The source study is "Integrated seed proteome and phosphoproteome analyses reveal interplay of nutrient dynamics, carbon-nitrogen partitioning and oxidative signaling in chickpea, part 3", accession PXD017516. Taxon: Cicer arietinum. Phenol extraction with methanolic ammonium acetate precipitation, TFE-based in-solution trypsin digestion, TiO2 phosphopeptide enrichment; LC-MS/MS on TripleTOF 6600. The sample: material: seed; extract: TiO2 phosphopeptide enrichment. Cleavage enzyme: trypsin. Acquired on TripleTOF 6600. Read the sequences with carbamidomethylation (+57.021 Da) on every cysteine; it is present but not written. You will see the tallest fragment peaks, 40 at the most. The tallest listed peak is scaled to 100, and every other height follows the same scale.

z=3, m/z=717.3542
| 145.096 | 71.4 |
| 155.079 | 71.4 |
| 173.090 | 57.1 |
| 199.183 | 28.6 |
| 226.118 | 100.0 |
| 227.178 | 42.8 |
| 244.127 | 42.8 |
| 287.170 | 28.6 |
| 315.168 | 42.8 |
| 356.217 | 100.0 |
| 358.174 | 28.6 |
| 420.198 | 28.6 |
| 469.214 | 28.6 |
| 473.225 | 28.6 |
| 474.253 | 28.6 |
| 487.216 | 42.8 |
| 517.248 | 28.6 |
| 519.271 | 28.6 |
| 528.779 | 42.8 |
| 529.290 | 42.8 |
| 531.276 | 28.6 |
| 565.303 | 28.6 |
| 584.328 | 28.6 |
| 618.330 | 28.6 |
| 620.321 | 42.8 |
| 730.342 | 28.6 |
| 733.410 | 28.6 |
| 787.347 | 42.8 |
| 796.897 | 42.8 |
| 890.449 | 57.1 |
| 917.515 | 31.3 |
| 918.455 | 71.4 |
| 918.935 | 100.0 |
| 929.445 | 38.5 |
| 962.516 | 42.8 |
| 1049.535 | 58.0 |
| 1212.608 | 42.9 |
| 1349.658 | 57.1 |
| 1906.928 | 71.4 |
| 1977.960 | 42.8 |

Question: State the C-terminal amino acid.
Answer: Lysine, K.

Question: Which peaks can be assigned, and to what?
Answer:
* 519.271 = y(5)
* 620.321 = y(6)
* 733.410 = y(7)
* 962.516 = y(9)
* 1049.535 = y(10)
* 1212.608 = y(11)
* 1349.658 = y(12)
* 796.897 = y(15)++
* 918.455 = y(17)++
* 1906.928 = y(18)
* 1977.960 = y(19)
* 173.090 = b(2)
* 244.127 = b(3)
* 315.168 = b(4)
* 730.342 = b(8)
* 287.170 = y(3)-H2O
* 155.079 = b(2)-H2O
* 226.118 = b(3)-H2O
* 145.096 = a(2)

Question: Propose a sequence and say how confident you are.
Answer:
1. ATAAGWTAAHYSTQLTVDGTK - 0.99

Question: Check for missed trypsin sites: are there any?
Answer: Count: 0.

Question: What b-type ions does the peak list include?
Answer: b2, b3, b4 and b8.

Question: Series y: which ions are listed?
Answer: y5, y6, y7, y9, y10, y11, y12, y15, y17, y18 and y19.

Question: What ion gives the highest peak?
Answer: m/z 226.118 = b(3)-H2O; the first 3 residues (ATA), charge 1+ after loss of water.